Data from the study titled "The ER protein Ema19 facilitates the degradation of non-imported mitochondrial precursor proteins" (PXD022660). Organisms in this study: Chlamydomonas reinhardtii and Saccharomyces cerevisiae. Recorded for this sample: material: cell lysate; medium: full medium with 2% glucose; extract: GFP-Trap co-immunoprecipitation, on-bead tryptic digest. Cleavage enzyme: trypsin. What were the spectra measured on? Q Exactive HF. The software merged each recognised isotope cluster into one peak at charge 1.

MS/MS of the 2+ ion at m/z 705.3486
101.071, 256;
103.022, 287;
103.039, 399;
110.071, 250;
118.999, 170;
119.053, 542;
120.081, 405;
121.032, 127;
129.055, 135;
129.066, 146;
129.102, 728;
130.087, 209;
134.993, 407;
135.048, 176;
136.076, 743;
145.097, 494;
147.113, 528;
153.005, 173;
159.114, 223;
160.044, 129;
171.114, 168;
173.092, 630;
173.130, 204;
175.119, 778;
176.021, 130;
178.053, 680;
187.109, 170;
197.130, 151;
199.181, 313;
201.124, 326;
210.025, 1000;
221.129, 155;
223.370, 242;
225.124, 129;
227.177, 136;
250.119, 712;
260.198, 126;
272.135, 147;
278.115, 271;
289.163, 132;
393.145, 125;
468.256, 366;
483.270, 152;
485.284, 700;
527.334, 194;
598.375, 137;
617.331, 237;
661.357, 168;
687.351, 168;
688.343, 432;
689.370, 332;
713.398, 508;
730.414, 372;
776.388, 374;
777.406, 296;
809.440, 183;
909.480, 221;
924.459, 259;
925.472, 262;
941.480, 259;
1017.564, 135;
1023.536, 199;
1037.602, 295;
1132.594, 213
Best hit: NYDSSIINQDIK
Chance of being right: 99%
Modifications: none | Formula: C60H96N16O23 | Intensity explained: 26% | Bonds covered: 6 of 11 | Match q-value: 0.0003 | From protein: Anaphase-promoting complex subunit 5 (APC5, Q08683) | Location: 503-514 | Precursor neutral mass: 1408.683 Da | Residues whose order the peaks leave open: N1-Y2, S4-I6, N8-D10
Peak labels:
101.071, 256 "imm(Q)";
103.022, 287 "none";
103.039, 399 "none";
110.071, 250 "none";
118.999, 170 "none";
119.053, 542 "none";
120.081, 405 "none";
121.032, 127 "none";
129.055, 135 "none";
129.066, 146 "none";
129.102, 728 "y1-18";
130.087, 209 "y1-17";
134.993, 407 "none";
135.048, 176 "none";
136.076, 743 "imm(Y)";
145.097, 494 "none";
147.113, 528 "y1";
153.005, 173 "none";
159.114, 223 "none";
160.044, 129 "none";
171.114, 168 "none";
173.092, 630 "none";
173.130, 204 "none";
175.119, 778 "none";
176.021, 130 "none";
178.053, 680 "none";
187.109, 170 "none";
197.130, 151 "none";
199.181, 313 "none";
201.124, 326 "none";
210.025, 1000 "none";
221.129, 155 "none";
223.370, 242 "none";
225.124, 129 "none";
227.177, 136 "none";
250.119, 712 "a2";
260.198, 126 "y2";
272.135, 147 "none";
278.115, 271 "b2";
289.163, 132 "none";
393.145, 125 "b3";
468.256, 366 "none";
483.270, 152 "none";
485.284, 700 "none";
527.334, 194 "none";
598.375, 137 "none";
617.331, 237 "y5";
661.357, 168 "none";
687.351, 168 "none";
688.343, 432 "none";
689.370, 332 "none";
713.398, 508 "y6-17";
730.414, 372 "y6";
776.388, 374 "none";
777.406, 296 "none";
809.440, 183 "none";
909.480, 221 "none";
924.459, 259 "none";
925.472, 262 "none";
941.480, 259 "none";
1017.564, 135 "y9";
1023.536, 199 "none";
1037.602, 295 "none";
1132.594, 213 "y10"